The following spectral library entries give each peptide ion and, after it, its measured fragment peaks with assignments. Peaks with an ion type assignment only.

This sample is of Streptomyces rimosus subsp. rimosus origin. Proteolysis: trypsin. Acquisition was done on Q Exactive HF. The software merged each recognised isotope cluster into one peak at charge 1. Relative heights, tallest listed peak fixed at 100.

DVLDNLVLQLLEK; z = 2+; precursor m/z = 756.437
129.103 8 y1-H2O+
130.087 6 y1-NH3+
147.113 13 y1+
187.108 100 a2+
213.160 5 int(VL)
215.103 69 b2+
228.135 7 int(NL)
229.119 11 int(LD)
230.078 7 int(DN)
242.150 13 int(LQ)
258.146 13 y2-H2O+
276.156 16 y2+
327.204 6 int(NLV)
328.186 12 b3+
341.219 11 int(VLQ)
343.161 30 int(LDN)
355.235 13 int(LQL)
389.240 21 y3+
425.203 6 b4-H2O+
442.230 9 int(VLDN)
443.215 7 b4+
454.303 10 int(LVLQ)
456.244 7 int(LDNL)
502.325 24 y4+
540.230 11 b5-NH3+
557.256 6 b5+
613.358 9 y5-NH3+
630.383 18 y5+
653.312 7 b6-NH3+
670.342 13 b6+
743.467 60 y6+
842.536 57 y7+
955.621 14 y8+
1069.664 19 y9+
1184.692 31 y10+
1297.776 12 y11+
ID confidence: 99%

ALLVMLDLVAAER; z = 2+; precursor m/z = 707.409
157.134 29 a2+
175.120 22 y1+
185.129 56 b2+
185.165 16 int(LV-CO)
203.122 6 int(VM-CO)
213.160 13 int(LV)
231.117 7 int(VM)
284.196 5 int(LVA)
298.213 56 b3+
360.159 5 int(MLD)
369.288 5 a4+
375.200 8 y3+
397.282 11 b4+
446.236 17 y4+
545.306 16 y5+
658.391 33 y6+
773.417 44 y7+
886.502 54 y8+
1017.541 100 y9+
1116.610 48 y10+
1229.698 13 y11+
ID confidence: 99%